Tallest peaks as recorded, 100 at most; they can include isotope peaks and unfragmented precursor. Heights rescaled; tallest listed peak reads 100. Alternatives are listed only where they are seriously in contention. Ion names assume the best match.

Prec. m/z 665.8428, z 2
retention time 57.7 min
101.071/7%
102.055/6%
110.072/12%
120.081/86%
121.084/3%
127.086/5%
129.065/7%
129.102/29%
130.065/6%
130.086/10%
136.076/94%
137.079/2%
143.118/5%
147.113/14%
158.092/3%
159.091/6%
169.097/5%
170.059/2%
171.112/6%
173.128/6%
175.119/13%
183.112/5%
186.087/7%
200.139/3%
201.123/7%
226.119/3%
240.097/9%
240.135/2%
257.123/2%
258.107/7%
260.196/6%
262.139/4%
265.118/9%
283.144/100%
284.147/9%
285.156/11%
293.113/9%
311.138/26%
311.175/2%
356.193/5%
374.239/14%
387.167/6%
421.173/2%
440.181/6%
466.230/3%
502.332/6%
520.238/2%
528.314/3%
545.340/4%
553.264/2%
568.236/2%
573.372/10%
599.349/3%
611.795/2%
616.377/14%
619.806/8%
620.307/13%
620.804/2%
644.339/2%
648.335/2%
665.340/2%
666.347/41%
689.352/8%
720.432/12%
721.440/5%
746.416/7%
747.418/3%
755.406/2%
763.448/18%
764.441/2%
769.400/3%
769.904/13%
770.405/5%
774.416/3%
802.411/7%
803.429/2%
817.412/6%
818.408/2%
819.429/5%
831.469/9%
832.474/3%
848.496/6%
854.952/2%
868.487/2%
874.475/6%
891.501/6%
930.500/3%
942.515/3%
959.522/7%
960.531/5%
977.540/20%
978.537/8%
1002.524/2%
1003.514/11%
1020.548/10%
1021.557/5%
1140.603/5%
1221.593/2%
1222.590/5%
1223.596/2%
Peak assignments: 147.11 (y1) | 260.20 (y2) | 374.24 (y3) | 545.34 (y4) | 616.38 (y5) | 763.45 (y6) | 891.50 (y7) | 1020.55 (y8) | 311.14 (b2) | 440.18 (b3) | 568.24 (b4) | 129.10 (y1-18) | 130.09 (y1-17) | 528.31 (y4-17) | 599.35 (y5-17) | 746.42 (y6-17) | 874.48 (y7-17) | 1002.52 (y8-18) | 1003.51 (y8-17) | 283.14 (a2) | 240.10 (int EQ-18) | 258.11 (int EQ) | 265.12 (int YE-28) | 293.11 (int YE) | 421.17 (int YEQ) | 101.07 (imm Q) | 102.06 (imm E) | 120.08 (imm F) | 136.08 (imm Y) | 121.08 (imm F 13C) | 137.08 (imm Y 13C) | 284.15 (a2 13C) | 747.42 (y6-17 13C) | 1021.56 (y8 13C)
Putative IDs: {"FYEQFAK(+43.01)NLK": "high, 90%"}
Mods: carbamylation on K7 | From protein: Histidine kinase/HSP90-like ATPase domain-containing protein (DPMN_094843, A0A9D4L5F0) | Position in protein: 427-436

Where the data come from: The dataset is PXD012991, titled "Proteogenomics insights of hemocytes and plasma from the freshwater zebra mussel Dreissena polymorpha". The specimen is from Dreissena polymorpha. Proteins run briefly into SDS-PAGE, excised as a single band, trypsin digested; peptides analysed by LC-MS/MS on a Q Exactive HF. Digestion protease: trypsin.